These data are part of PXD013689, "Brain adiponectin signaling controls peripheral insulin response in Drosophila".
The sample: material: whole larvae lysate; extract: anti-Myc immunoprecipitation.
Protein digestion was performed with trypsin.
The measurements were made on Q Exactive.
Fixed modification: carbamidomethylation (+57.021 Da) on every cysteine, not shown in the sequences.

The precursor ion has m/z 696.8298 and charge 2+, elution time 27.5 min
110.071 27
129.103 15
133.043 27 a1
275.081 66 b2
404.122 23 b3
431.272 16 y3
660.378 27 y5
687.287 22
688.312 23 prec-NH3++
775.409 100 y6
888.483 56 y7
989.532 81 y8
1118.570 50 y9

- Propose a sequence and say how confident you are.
  CNETLDTQQKR 0.99